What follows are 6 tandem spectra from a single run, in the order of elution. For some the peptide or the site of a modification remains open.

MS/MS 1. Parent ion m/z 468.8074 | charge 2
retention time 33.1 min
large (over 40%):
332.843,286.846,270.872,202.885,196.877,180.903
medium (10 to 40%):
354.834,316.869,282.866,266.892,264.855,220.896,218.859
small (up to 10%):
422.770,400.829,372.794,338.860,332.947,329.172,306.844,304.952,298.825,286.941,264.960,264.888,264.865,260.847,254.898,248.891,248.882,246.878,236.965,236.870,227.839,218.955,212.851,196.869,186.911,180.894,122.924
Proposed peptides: no reliable match

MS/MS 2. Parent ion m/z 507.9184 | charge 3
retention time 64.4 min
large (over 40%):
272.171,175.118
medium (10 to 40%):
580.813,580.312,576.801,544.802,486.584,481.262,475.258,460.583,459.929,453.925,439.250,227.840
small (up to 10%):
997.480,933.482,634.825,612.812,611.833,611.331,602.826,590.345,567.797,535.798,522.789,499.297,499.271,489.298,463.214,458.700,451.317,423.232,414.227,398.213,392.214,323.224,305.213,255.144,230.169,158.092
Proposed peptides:
1. (tmtpro)-TTM(ox)ATRTS(ph)PR: 35%
2. (tmtpro)-T(ph)TM(ox)ATRTSPR: 5%
3. anything else: 60%
What each peak is, assuming the first: y1-17 (158.092), y1 (175.118), y2-17 (255.144), y2 (272.171), cleaved tag (305.213), p-98^3 (475.258), p-64^3 (486.584), b2-18 (489.298), b8-98^2 (576.801), b3-64 (590.345)

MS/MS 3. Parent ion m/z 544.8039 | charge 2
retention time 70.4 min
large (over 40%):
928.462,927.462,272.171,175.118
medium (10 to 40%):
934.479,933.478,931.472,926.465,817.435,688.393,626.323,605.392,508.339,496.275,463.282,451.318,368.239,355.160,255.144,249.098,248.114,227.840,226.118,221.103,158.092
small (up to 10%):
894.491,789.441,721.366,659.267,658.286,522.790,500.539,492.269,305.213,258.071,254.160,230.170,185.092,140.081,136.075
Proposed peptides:
1. (tmtpro)-GTPQEPR: 65%
2. anything else: 35%
What each peak is: y1-17 (158.092), y1 (175.118), y2-18 (254.160), y2-17 (255.144), y2 (272.171), cleaved tag (305.213), internal PQE (355.160), b2 (463.282), y5 (626.323), b4 (688.393), a5 (789.441), b5 (817.435)

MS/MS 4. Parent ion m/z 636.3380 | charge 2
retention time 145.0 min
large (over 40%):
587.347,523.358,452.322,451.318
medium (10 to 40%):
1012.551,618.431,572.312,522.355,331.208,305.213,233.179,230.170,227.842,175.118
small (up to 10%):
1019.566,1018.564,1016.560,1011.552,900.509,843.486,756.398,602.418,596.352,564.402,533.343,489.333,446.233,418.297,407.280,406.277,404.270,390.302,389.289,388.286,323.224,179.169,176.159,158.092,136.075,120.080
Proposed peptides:
1. (tmtpro)-LALGS(ph)DGVR: 95%
What each peak is: y1-17 (158.092), y1 (175.118), cleaved tag (305.213), y3 (331.208), a1 (390.302), b1 (418.297), y4 (446.233), b2 (489.333), p-98^2 (587.347), b3 (602.418), y8-98 (756.398), b6-98 (843.486), b7-98 (900.509)

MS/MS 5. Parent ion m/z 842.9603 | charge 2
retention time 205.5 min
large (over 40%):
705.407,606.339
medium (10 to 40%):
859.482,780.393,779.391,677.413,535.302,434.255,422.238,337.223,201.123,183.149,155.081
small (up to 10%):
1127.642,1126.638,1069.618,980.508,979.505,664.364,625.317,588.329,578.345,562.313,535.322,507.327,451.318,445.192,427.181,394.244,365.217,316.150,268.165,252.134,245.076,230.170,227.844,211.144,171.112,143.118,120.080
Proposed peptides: none found

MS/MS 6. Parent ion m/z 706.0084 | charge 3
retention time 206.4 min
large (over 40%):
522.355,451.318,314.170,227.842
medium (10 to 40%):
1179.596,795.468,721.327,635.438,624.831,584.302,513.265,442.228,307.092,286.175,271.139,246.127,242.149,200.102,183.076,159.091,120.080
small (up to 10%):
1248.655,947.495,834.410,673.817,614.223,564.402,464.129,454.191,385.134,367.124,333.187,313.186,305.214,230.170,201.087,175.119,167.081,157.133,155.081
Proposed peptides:
1. (ac)-SAIQAAWPS(ph)GTEC(cam)IAK(tmtpro): 65%
2. (ac)-SAIQAAWPSGT(ph)EC(cam)IAK(tmtpro): 35%
What each peak is, assuming the first: imm W (159.091), b2-18 (183.076), internal QA (200.102), b2 (201.087), internal IQ (242.149), internal QAA (271.139), a3 (286.175), cleaved tag (305.214), internal AIQ (313.186), b3 (314.170), b4 (442.228), y1 (451.318), b5 (513.265), y2 (522.355), b6 (584.302), y9-98^2 (624.831), y3 (635.438), y9^2 (673.817), y4 (795.468), y9-98 (1248.655)

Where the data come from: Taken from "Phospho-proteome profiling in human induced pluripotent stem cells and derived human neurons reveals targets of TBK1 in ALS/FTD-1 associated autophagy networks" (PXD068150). The analysed material came from Homo sapiens. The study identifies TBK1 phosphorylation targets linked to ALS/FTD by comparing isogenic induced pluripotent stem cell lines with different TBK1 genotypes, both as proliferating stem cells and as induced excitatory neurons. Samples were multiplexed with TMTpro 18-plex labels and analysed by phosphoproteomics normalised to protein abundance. Conditions of this sample: method: TMTpro 18-plex, Orbitrap HCD MS2. The protein sample was treated with trypsin for digestion. Peptides were fragmented with HCD.